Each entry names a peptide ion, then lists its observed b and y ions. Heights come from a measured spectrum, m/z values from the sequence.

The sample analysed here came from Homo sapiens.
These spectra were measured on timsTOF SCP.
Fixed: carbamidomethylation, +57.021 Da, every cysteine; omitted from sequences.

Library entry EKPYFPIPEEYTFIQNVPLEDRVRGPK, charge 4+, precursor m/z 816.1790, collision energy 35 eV
{381.6947, 0.544} <b6(2+)>
{438.2367, 0.550} <b7(2+)>
{518.2609, 0.473} <b4>
{583.8356, 0.580} <y10(2+)>
{665.3293, 0.550} <b5>
{690.3913, 0.562} <y12(2+)>
{747.8612, 0.426} <b12(2+)>
{754.4206, 0.982} <y13(2+)>
{810.9626, 1.000} <y14(2+)>
{821.3954, 0.539} <b13(2+)>
{875.4662, 0.550} <b7>
{884.4968, 0.367} <y15(2+)>
{935.0207, 0.278} <y16(2+)>
{1016.5524, 0.450} <y17(2+)>
{1081.0736, 0.367} <y18(2+)>
{1194.1213, 0.627} <y20(2+)>
{1353.6761, 0.053} <b22(2+)>
{1393.6675, 0.740} <b11>

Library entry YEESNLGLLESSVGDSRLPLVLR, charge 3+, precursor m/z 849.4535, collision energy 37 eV
{293.1132, 0.659} <b2>
{422.1558, 0.714} <b3>
{509.1878, 0.770} <b4>
{623.2308, 0.849} <b5>
{699.9068, 0.428} <y13(2+)>
{736.3148, 0.714} <b6>
{764.4281, 0.841} <y14(2+)>
{793.3363, 0.079} <b7>
{820.9702, 0.079} <y15(2+)>
{906.0229, 0.841} <y17(2+)>
{962.5649, 0.786} <y18(2+)>
{975.4762, 0.428} <b18(2+)>
{1019.5044, 0.786} <b9>
{1019.5864, 1.000} <y19(2+)>
{1063.1024, 0.571} <y20(2+)>
{1127.6237, 0.920} <y21(2+)>

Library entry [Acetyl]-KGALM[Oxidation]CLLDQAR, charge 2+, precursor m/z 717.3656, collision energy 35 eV
{299.1714, 0.948} <b3>
{412.2554, 0.885} <b4>
{602.3256, 1.000} <y5>
{1022.4758, 0.531} <y8>
{1188.5752, 0.531} <b10>

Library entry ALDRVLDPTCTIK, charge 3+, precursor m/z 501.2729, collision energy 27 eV
{334.7081, 0.944} <b6(2+)>
{360.1915, 0.958} <y6(2+)>
{456.2565, 0.727} <b4>
{659.3452, 1.000} <y11(2+)>
{668.4090, 0.385} <b6>
{715.8872, 0.461} <y12(2+)>
{719.3756, 0.434} <y6>
{834.4026, 0.343} <y7>
{947.4866, 0.510} <y8>

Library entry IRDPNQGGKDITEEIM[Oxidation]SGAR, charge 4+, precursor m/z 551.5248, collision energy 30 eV
{303.1775, 0.370} <y3>
{362.6905, 0.634} <b6(2+)>
{385.2194, 0.379} <b3>
{390.2096, 0.342} <y4>
{391.2012, 0.230} <b7(2+)>
{482.2722, 0.271} <b4>
{537.2449, 0.222} <y5>
{541.2729, 1.000} <b10(2+)>
{596.3151, 0.391} <b5>
{597.8149, 0.461} <b11(2+)>
{648.3387, 0.271} <b12(2+)>
{650.3290, 0.296} <y6>
{712.8600, 0.247} <b13(2+)>
{724.3737, 0.263} <b6>
{777.3813, 0.490} <b14(2+)>
{779.3716, 0.276} <y7>
{838.4166, 0.271} <b8>
{861.4098, 0.387} <y16(2+)>
{909.9362, 0.276} <y17(2+)>

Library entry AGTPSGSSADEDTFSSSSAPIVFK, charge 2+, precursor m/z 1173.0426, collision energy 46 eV
{294.1812, 0.927} <y2>
{393.2496, 0.646} <y3>
{603.3865, 0.964} <y5>
{716.3210, 1.000} <b9>
{761.4556, 0.082} <y7>
{1022.5517, 0.664} <y10>
{1169.6201, 0.209} <y11>

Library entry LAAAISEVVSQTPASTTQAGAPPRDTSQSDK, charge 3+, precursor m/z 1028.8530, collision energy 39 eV
{327.2027, 0.811} <b4>
{527.3188, 0.267} <b6>
{565.7755, 0.914} <y10(2+)>
{629.8047, 1.000} <y12(2+)>
{755.4298, 0.595} <b8>
{854.4982, 0.741} <b9>
{1008.4850, 0.836} <y20(2+)>
{1033.4908, 0.509} <y9>
{1069.5887, 0.526} <b11>
{1116.0304, 0.811} <y22(2+)>